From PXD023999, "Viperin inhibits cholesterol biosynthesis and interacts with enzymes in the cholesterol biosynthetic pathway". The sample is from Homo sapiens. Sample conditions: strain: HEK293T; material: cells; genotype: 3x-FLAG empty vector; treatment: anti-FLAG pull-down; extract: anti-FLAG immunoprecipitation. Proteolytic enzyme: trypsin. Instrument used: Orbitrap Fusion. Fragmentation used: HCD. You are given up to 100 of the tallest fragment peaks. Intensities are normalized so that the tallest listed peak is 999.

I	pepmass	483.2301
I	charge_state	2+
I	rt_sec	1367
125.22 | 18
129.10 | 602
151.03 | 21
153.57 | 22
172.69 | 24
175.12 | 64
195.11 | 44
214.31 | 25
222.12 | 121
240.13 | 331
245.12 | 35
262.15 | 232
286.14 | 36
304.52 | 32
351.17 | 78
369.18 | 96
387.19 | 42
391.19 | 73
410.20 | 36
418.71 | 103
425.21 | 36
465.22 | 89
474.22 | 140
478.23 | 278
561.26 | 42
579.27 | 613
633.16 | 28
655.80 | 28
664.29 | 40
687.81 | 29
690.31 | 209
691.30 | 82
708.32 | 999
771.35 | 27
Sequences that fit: {"EKETSESR": "99%"}
Modified residues: none; Formula: C37H64N12O18; Monoisotopic mass: 964.4462 Da; Precursor mass error: -0.5 ppm; Explained intensity: 70%; Bonds covered: 7 of 7; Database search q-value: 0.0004; Protein: Band 4.1-like protein 2 (EPB41L2, O43491); Protein's organism: Homo sapiens; Precursor neutral mass: 964.446 Da; Order taken from the database: none
Identified fragments: y1+ 175.12, b2-H2O+ 240.13, y2-NH3+ 245.12, y2+ 262.15, b3-H2O+ 369.18, b3+ 387.19, y3+ 391.19, y7-NH3++ 410.20, y7++ 418.71, parent-H2O++ 474.22, y4+ 478.23, y5-H2O+ 561.26, y5+ 579.27, y6-H2O+ 690.31, y6+ 708.32